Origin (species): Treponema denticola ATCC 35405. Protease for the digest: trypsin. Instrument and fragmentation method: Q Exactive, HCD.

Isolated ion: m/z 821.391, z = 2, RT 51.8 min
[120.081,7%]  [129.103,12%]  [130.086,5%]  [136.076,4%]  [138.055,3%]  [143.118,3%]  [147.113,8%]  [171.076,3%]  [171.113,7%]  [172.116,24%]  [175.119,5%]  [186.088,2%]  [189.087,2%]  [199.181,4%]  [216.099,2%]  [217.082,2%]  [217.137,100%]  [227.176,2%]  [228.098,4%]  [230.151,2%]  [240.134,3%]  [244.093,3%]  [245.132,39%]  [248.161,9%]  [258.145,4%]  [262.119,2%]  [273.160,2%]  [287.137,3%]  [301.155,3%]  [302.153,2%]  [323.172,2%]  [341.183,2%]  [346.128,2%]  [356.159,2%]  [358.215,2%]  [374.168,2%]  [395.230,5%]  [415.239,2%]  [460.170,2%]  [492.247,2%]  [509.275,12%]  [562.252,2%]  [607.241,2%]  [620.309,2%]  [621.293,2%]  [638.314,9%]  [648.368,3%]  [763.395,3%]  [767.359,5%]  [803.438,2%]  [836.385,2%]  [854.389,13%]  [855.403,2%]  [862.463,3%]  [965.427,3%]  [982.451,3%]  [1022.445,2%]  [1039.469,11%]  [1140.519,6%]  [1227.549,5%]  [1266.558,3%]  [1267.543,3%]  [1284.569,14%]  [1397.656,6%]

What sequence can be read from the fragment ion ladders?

With a charge of 2+, the precursor at m/z 821.391 amounts to 1640.767 Da as a neutral molecule.

y ions in order from the C-terminus, measured from water plus a proton (19.018):
y1 147.113: +128.095 = K
y2 248.161: +101.048 = T
y3 395.230: +147.069 = F
y4 509.275: +114.045 = N
y5 638.314: +129.039 = E
y6 767.359: +129.045 = E
y7 854.389: +87.030 = S
y8 982.451: +128.062 = Q
y9 1039.469: +57.018 = G
y10 1140.519: +101.050 = T
y11 1227.549: +87.030 = S
y12 1284.569: +57.020 = G
y13 1397.656: +113.087 = L/I
From the last y ion up to MH+: 244.12 = a gap that fits F + P, or L/I + M (order open)

From a start of one proton (1.007), the b ions read from the N-terminal end:
b2 245.132: +244.125 = a gap that fits F + P, or L/I + M (order open)
b3 358.215: +113.083 = L/I
b4 415.239: +57.024 = G

So far the sequence reads (244.125 Da)LGSTGQSEENFTK, with masses in place of the unread parts. Leu and Ile weigh the same, so both are written L.

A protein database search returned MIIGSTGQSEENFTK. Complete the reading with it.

Gap 244.125 -> MI (244.125)
Calculated mass 1640.772 Da; observed 1640.767 Da.

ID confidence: secure, 99%
Fragment matches:
a(2): 217.137
b(2): 245.132
y(12): 1284.569
y(7): 854.389
y(1)-H2O: 129.103
y(4): 509.275
y(9): 1039.469
y(2): 248.161
y(5): 638.314
y(1): 147.113
Imm-F: 120.081
int(IG): 171.113
y(13): 1397.656
y(10): 1140.519
y(3): 395.230
y(6): 767.359
y(1)-NH3: 130.086
y(11): 1227.549
int(IGS): 258.145
int(II-CO): 199.181
int(TGQ): 287.137
y(8)-NH3: 965.427
int(IGS-H2O): 240.134
y(8): 982.451
y(12)-H2O: 1266.558
int(ST-H2O): 171.076
int(EN): 244.093
int(IG-CO): 143.118
y(12)-NH3: 1267.543
y(9)-NH3: 1022.445
int(STGQ): 374.168
b(3): 358.215
y(5)-H2O: 620.309
int(GQ): 186.088
y(2)-H2O: 230.151
int(II): 227.176
int(SE): 217.082
int(SEEN): 460.170
y(10)-NH3 2+: 562.252
b(4): 415.239
y(4)-NH3: 492.247
y(7)-H2O: 836.385
y(5)-NH3: 621.293
int(ST): 189.087
int(NF): 262.119
int(SEE): 346.128
int(QS): 216.099